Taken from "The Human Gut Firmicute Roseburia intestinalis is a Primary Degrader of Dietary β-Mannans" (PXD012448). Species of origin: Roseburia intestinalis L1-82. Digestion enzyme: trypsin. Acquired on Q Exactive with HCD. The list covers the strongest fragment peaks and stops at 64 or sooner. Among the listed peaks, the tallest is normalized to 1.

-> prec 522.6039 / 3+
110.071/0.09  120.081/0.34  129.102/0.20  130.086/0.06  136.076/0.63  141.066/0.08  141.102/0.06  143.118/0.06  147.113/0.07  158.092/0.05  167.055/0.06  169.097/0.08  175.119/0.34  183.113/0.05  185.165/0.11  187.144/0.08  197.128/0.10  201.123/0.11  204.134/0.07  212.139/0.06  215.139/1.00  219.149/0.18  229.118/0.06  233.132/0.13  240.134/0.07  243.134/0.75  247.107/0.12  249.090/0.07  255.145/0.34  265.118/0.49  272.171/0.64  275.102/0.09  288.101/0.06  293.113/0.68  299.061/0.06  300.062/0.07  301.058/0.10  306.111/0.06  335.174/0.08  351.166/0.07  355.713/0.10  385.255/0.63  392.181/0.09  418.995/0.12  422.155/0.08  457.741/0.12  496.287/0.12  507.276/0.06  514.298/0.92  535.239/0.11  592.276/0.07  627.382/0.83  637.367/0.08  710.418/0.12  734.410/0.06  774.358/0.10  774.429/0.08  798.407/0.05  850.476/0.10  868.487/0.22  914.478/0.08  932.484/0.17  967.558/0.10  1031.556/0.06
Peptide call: LEYEVGTM[Oxidation]IEIPR
Assignment confidence: 99%
Elemental formula: C69H112N16O23S
Calculated monoisotopic mass: 1564.7807 Da
Share of listed intensity explained: 74%
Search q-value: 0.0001
Protein match: Pyruvate, phosphate dikinase (ppdK, A0AAQ2UFV3)
Protein positions: 740-752
Organism: Roseburia intestinalis
Order not fixed by the main ion series: L1-E2, Y3-E4, G6-M8
Fragment assignments: 175.12 [y1]; 272.17 [y2]; 385.26 [y3]; 514.30 [y4]; 627.38 [y5]; 932.48 [y8]; 1031.56 [y9]; 243.13 [b2]; 535.24 [b4]; 158.09 [y1-NH3]; 255.15 [y2-NH3]; 496.29 [y4-H2O]; 710.42 [y6-CH4SO]; 868.49 [y8-CH4SO]; 914.48 [y8-H2O]; 457.74 [y8-H2O^2]; 967.56 [y9-CH4SO]; 507.28 [y9-H2O^2]; 215.14 [a2]; 201.12 [internal-EV-CO]; 229.12 [internal-EV]; 249.09 [internal-TM[Oxidation]]; 265.12 [internal-EY-CO]; 275.10 [internal-EY-H2O]; 288.10 [internal-GTM[Oxidation]-H2O]; 293.11 [internal-EY]; 306.11 [internal-GTM[Oxidation]]; 392.18 [internal-YEV]; 422.16 [internal-EYE]; 136.08 [immonium Y]